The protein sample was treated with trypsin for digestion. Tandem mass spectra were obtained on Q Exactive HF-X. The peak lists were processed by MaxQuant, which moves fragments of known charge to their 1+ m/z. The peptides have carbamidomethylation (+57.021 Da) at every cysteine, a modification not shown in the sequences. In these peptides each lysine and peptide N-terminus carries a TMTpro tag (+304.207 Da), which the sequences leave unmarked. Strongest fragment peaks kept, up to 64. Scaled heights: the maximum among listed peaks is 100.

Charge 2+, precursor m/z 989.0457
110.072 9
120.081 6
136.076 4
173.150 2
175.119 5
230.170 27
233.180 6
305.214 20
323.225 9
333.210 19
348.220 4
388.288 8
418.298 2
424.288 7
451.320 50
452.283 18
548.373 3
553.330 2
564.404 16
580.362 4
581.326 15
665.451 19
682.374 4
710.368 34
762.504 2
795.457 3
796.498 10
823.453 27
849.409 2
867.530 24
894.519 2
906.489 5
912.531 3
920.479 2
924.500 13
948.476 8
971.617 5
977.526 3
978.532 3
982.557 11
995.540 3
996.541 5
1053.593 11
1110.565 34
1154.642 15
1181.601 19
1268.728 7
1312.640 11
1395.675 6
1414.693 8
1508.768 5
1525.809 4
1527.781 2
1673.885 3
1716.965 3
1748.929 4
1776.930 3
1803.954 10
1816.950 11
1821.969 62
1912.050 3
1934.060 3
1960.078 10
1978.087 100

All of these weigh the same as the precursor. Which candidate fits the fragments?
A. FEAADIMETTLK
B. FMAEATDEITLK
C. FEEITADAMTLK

Choice C, FEEITADAMTLK. Match counts for b and y ions: 7 for A, 6 for B and 18 for C.

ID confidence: 0.99
Ion assignments: 451.320 [y1], 1110.565 [b7], 710.368 [b3], 823.453 [b4], 867.530 [y5], 305.214 [intact tag], 1181.601 [b8], 665.451 [y3], 452.283 [b1], 564.404 [y2], 1154.642 [y8], 581.326 [b2], 924.500 [b5], 982.557 [y6], 1053.593 [y7], 1312.640 [b9], 796.498 [y4], 424.288 [a1], 1395.675 [b10-H2O], 120.081 [immonium F], 1508.768 [b11-H2O], 906.489 [b5-H2O], 1525.809 [y11], 682.374 [a3], 995.540 [b6], 795.457 [a4], 978.532 [b6-H2O+i], 977.526 [b6-H2O], 553.330 [a2]